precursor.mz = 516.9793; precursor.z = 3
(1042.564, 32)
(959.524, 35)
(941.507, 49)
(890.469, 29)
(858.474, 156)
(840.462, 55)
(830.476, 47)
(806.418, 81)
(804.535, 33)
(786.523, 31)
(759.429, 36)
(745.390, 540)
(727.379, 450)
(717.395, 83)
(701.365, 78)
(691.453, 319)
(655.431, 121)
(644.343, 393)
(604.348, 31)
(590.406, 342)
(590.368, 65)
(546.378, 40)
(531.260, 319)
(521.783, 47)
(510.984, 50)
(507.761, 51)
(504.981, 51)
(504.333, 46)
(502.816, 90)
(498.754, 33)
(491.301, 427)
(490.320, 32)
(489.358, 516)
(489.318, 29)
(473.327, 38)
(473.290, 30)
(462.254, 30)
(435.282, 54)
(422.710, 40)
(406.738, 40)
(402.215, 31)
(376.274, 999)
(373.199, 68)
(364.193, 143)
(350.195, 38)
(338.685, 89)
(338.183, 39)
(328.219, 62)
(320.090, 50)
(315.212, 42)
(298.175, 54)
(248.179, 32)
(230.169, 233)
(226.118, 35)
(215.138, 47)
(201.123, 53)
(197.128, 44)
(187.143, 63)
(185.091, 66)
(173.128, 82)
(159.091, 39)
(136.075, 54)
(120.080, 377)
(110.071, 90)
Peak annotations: 376.274 y1 +K(tmt); 489.358 y2 +L; 590.406 y3 +T; 691.453 y4 +T; 804.535 y5 +L; 402.215 b2 +(tmt)-DG; 531.260 b3 +E; 644.343 b4 +L; 745.390 b5 +T; 858.474 b6 +L; 959.524 b7 +T; 786.523 y5-H2O; 727.379 b5-H2O; 840.462 b6-H2O; 941.507 b7-H2O; 1042.564 b8-H2O; 717.395 a5; 830.476 a6; 187.143 internal-LT-CO; 197.128 internal-LT-H2O; 215.138 internal-LT; 230.169 intact tag
Suggested sequence: (tmt)-DGELTLTTLK(tmt) (prob. 99%)
PTMs: a TMT 6/10/11-plex tag on the N-terminus and a TMT 6/10/11-plex tag on K10 | Formula: C63[13C]8H123N13[15N]2O22 | Theoretical neutral mass: 1547.9176 Da | Matched intensity: 62% | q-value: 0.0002

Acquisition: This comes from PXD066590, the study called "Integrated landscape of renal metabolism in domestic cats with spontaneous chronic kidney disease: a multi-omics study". Species sampled: Felis catus. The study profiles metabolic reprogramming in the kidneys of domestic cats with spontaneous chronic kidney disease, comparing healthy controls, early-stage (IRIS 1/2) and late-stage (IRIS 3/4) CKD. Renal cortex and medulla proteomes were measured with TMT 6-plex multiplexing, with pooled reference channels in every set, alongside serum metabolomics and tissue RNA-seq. Conditions of this sample: material: kidney cortex. Protease used: trypsin. The instrument was Orbitrap Fusion Lumos.